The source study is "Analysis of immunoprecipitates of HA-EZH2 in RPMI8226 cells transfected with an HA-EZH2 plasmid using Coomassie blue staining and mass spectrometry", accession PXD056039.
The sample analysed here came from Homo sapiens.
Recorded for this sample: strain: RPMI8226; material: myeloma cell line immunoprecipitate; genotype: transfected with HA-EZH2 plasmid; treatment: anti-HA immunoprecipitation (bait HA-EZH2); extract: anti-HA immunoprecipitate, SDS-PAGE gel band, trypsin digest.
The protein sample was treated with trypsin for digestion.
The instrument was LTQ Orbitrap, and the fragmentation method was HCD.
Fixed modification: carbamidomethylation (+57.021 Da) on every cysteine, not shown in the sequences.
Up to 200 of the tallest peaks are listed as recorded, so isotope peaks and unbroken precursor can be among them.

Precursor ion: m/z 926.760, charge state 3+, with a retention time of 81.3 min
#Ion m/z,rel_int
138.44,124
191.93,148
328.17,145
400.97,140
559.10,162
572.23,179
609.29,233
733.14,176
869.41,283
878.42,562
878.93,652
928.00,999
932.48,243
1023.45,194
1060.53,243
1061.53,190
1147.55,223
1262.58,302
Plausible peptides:
1. GSTASQYDNVPGPELDSGASVEEALER	tentative
Fragment annotation: 932.48: y8, 1060.53: y10, 1147.55: y11, 1262.58: y12, 878.42: y17²⁺, 1023.45: b10, 869.41: y17-H2O²⁺, 609.29: PGPELD internal, 878.93: y17²⁺ isotope, 1061.53: y10 isotope